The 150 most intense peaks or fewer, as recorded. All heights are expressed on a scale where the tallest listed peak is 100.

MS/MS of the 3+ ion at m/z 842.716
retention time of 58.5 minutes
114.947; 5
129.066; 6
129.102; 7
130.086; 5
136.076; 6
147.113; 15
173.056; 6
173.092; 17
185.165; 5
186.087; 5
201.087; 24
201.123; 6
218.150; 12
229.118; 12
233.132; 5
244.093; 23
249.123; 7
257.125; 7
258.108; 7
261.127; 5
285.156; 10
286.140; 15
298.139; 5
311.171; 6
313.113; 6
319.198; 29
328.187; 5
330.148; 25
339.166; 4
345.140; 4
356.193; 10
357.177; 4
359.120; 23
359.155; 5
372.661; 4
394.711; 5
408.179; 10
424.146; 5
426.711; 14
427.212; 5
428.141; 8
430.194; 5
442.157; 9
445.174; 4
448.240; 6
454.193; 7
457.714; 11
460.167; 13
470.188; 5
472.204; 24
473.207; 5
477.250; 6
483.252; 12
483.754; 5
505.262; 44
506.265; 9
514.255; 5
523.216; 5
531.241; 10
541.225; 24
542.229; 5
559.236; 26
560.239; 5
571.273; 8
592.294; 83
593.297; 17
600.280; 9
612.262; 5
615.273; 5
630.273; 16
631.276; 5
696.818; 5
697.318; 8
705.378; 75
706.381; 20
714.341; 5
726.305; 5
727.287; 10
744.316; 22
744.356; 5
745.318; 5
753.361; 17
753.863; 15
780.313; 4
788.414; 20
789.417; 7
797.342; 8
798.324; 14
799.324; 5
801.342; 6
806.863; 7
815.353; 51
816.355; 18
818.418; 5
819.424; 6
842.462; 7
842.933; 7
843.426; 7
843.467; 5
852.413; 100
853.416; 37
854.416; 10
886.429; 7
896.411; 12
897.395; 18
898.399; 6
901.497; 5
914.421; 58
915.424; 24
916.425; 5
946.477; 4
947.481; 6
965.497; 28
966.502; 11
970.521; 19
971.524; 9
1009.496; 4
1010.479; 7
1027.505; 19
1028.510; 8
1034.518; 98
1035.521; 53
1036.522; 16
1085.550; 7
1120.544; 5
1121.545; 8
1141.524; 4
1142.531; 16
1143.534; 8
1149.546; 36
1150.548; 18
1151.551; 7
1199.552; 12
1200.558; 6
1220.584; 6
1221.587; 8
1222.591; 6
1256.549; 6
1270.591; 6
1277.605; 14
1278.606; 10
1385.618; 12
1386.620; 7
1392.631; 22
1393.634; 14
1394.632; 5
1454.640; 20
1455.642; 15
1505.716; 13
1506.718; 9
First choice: AEGSDVANAVLDGADC(cam)IM(diox)LSGETAK
Certainty: 0.85
Mods: carbamidomethylation on C16 and dioxidation on M18; Bond coverage: 21 of 24; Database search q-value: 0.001; Protein: Pyruvate kinase PKM (PKM, P14618); Location: 343-367; Protein's organism: Homo sapiens; Order taken from the database: A1-E2, C16-M18
Explained peaks: 129.07 internal GA, 129.10 y1-H2O, 130.09 y1-NH3, 147.11 y1, 173.06 internal DG, 173.09 a2, 186.09 internal AN, 201.09 b2, 201.12 y2-NH3, 218.15 y2, 229.12 internal LD, 244.09 internal DGA, 257.13 internal ANA, 258.11 b3, 285.16 internal VAN, 286.14 internal DVA, 319.20 y3, 328.19 internal VLD, 345.14 b4, 356.19 internal VANA, 357.18 internal LDGA, 359.12 internal DGAD, 359.16 internal GSDV, 442.16 b5-H2O, 448.24 y4, 460.17 b5, 505.26 y5, 506.27 y5 13C, 531.24 a6, 541.23 b6-H2O, 542.23 b6-H2O 13C, 559.24 b6, 560.24 b6 13C, 592.29 y6, 593.30 y6 13C, 612.26 b7-H2O, 630.27 b7, 631.28 b7 13C, 705.38 y7, 706.38 y7 13C, 726.31 b8-H2O, 727.29 b8-NH3, 744.32 b8, 745.32 b8 13C, 797.34 b9-H2O, 798.32 b9-NH3, 799.32 b9-NH3 13C, 806.86 y15(2+), 815.35 b9, 816.36 b9 13C, 886.43 a10, 896.41 b10-H2O, 897.40 b10-NH3, 898.40 b10-NH3 13C, 914.42 b10, 915.42 b10 13C, 916.43 b10 13C2, 1009.50 b11-H2O, 1010.48 b11-NH3, 1027.51 b11, 1028.51 b11 13C, 1141.52 y10, 1142.53 b12, 1143.53 b12 13C, 1199.55 b13, 1200.56 b13 13C, 1256.55 y11, 1270.59 b14, 1385.62 b15, 1386.62 b15 13C

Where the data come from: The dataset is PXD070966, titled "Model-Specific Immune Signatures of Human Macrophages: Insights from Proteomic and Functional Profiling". The sample under study is from Homo sapiens. Protease: trypsin. Fragmentation by HCD; spectra measured on Orbitrap Exploris 480.